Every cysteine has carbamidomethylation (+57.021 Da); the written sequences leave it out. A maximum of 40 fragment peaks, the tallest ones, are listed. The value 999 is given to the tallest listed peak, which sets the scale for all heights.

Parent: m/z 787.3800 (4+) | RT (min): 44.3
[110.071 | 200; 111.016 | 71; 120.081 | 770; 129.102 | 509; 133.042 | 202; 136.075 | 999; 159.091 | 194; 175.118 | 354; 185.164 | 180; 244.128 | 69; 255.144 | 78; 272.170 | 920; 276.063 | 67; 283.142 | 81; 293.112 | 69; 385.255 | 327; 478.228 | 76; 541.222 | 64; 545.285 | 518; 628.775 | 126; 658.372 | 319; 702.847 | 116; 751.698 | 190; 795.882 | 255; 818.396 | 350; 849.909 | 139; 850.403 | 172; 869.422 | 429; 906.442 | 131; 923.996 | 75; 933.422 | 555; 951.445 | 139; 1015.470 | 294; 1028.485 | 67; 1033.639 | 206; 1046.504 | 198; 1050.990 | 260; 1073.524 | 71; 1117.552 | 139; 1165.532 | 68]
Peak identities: 175.118 y1 | 272.170 y2 | 385.255 y3 | 545.285 y4 | 658.372 y5 | 818.396 y6 | 933.422 y7 | 1046.504 y8 | 1117.552 y9 | 478.228 b4 | 702.847 b12²⁺ | 795.882 b14²⁺ | 869.422 b15²⁺ | 1015.470 b17²⁺ | 1050.990 b18²⁺ | 255.144 y2-NH3 | 1028.485 y8-H2O | 244.128 internal DK | 276.063 internal DC | 293.112 internal YE | 120.081 imm F | 133.042 imm C(cam) | 136.075 imm Y
Best hit: YADKPETTKEQLGEFYEALDCLCIPR (near certain)
PTMs: only the fixed ones; Formula: C138H212N34O46S2; Bonds covered: 13 of 25; From protein: Alpha-1-acid glycoprotein 2 (ORM2, P19652); Precursor neutral mass: 3145.491 Da; Residues whose order the peaks leave open: Y1-K4, P5-L12, G13-E14, Y16-E17

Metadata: Sample source (organism): Homo sapiens. Sample conditions: material: urine; clinical group: healthy; extract: protein fraction (ultrafiltration retentate, digested); fraction: fraction 7-9; method: LC-MS/MS, Q Exactive. The technique used to fragment the peptides was HCD.